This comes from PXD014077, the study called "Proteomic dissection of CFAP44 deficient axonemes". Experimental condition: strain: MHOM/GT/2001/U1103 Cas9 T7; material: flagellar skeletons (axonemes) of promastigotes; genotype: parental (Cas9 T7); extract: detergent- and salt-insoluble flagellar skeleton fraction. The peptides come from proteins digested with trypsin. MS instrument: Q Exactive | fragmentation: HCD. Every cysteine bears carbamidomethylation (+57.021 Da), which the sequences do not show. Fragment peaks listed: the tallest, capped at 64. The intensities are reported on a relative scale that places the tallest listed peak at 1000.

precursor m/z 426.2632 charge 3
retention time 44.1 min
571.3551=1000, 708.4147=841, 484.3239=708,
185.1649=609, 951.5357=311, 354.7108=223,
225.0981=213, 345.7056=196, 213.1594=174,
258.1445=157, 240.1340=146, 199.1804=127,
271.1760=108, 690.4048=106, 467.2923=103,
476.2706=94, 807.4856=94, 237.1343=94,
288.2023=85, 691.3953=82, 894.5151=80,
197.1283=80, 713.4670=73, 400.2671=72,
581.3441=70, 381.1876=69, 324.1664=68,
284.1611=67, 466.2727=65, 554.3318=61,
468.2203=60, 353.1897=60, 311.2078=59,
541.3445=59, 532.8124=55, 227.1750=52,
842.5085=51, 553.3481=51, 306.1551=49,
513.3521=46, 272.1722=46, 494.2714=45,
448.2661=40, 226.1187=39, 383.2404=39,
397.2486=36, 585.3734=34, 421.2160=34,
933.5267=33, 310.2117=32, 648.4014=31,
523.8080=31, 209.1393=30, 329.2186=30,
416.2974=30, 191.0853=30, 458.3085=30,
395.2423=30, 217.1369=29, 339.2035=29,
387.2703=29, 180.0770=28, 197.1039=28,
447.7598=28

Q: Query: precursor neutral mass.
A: With 1.00728 as the proton mass, (m/z − 1.00728) × 3 = 1275.768 Da.

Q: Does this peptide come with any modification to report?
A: None.

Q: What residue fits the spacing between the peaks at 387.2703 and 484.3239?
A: The step is 97.0536; proline (P) has residue mass 97.0528 and matches it.

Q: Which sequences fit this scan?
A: VLLGSVHSPVLR
How sure: 99%

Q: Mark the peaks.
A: 185.1649 a2, 197.1039 internal-HS-CO, 197.1283 internal-PV, 199.1804 internal-LL-CO, 209.1393 internal-VH-CO, 213.1594 b2, 225.0981 internal-HS, 227.1750 internal-LL, 237.1343 internal-VH, 240.1340 internal-LGS-H2O, 258.1445 internal-LGS, 271.1760 y2-NH3, 284.1611 internal-SPV, 288.2023 y2, 306.1551 internal-SVH-H2O, 310.2117 internal-PVL, 324.1664 internal-SVH, 345.7056 y6-H2O++, 354.7108 y6++, 381.1876 internal-GSVH, 387.2703 y3, 395.2423 y7-H2O++, 421.2160 internal-VHSP, 447.7598 y8++, 467.2923 y4-NH3, 476.2706 y9++, 484.3239 y4, 523.8080 y10-H2O++, 532.8124 y10++, 553.3481 y5-H2O, 554.3318 y5-NH3, 571.3551 y5, 690.4048 y6-H2O, 708.4147 y6, 807.4856 y7, 894.5151 y8, 933.5267 y9-H2O, 951.5357 y9
Likely co-fragmented peptide: ITSMESLLPRK (3+), giving 400.2671 y3, 513.3521 y4, 713.4670 y6, 842.5085 y7